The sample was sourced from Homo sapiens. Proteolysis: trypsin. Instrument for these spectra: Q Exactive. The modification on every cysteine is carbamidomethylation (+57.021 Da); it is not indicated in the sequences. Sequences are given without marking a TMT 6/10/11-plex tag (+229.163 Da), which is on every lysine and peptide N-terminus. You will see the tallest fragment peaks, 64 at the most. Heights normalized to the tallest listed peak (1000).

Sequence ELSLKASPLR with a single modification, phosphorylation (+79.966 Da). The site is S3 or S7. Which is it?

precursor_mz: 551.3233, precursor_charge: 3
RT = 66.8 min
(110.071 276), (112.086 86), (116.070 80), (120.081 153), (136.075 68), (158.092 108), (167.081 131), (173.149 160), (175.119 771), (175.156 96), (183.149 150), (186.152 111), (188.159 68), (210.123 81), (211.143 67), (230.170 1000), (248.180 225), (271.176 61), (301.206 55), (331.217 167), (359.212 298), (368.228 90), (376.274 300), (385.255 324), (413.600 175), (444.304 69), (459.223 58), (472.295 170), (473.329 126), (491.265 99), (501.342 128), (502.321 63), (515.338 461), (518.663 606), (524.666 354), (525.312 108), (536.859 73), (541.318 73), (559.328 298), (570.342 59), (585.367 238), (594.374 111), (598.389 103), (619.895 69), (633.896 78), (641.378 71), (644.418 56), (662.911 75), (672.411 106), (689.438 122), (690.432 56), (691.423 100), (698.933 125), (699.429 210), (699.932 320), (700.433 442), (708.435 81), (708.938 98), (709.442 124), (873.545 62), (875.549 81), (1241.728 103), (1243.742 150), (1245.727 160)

The modification resides on S7; written in full, ELSLKAS[Phospho]PLR. The ion evidence from b5^2 at 515.338, b3 at 559.328 and b4 at 672.411 matches a modified S7 and not a modification on S3.

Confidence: 0.99
Annotated peaks: intact tag = 230.170 | y1 = 175.119 | parent-H3PO4^3 = 518.663 | b5^2 = 515.338 | y3 = 385.255 | b3 = 559.328 | b1 = 359.212 | b7-H3PO4^2 = 585.367 | b2 = 472.295 | a1 = 331.217 | y1-NH3 = 158.092 | y5-H3PO4 = 525.312 | b4 = 672.411 | y9-H3PO4^2 = 598.389 | y3-NH3 = 368.228 | Imm-R-NH3 = 112.086 | b8-H3PO4^2 = 633.896 | b3-H2O = 541.318 | a2 = 444.304 | y2-NH3 = 271.176 | b9-H3PO4^2 = 690.432 | a4 = 644.418